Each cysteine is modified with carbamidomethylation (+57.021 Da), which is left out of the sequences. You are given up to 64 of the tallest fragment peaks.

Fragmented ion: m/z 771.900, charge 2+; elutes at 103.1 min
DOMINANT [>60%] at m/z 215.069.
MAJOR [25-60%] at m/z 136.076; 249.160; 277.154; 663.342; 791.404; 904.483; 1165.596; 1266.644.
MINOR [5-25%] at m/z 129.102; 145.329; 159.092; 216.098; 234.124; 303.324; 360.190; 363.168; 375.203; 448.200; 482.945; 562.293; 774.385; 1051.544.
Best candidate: IYTNFLQTGTATGR 99%
Formula: C68H107N19O22
Calculated mass: 1541.7838 Da
Bond coverage: 7 of 13
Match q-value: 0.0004
Ion assignments:
m/z 562.293: y6
m/z 663.342: y7 +T
m/z 791.404: y8 +Q
m/z 904.483: y9 +L
m/z 1051.544: y10 +F
m/z 1165.596: y11 +N
m/z 1266.644: y12 +T
m/z 277.154: b2 +IY
m/z 360.190: b3-H2O
m/z 249.160: a2
m/z 216.098: internal TN
m/z 363.168: internal TNF
m/z 375.203: internal NFL
m/z 136.076: immonium Y

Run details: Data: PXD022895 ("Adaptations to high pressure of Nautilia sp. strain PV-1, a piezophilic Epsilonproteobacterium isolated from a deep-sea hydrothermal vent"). The analysed material came from Nautilia sp. PV-1. Experimental condition: strain: PV-1; material: cells; genome: NZ_CP026530. Proteins were proteolysed with trypsin. Instrument used: Q Exactive HF.